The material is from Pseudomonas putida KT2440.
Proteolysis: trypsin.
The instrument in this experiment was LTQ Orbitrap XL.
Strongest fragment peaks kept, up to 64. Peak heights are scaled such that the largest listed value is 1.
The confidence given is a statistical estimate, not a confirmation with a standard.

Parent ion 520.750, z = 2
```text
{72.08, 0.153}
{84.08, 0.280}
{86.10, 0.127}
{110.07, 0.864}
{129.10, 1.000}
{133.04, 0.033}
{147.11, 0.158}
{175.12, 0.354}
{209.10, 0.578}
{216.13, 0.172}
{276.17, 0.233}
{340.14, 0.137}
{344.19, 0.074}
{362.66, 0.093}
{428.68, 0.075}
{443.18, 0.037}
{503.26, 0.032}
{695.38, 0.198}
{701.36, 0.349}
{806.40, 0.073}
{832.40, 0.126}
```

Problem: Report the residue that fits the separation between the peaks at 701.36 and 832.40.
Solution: A gap of 131.04 fits methionine (M), residue mass 131.04.

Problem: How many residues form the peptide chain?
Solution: It has 9 residues.

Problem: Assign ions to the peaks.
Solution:
72.08  imm. V
110.07  imm. H
175.12  y1
209.10  b2
276.17  y2
340.14  b3
701.36  y6
832.40  y7

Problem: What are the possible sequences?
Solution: AHMPNVDTR
Est. probability: 0.99
Lower-ranked matches: nothing close

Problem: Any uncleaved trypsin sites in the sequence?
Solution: Missed cleavages: none.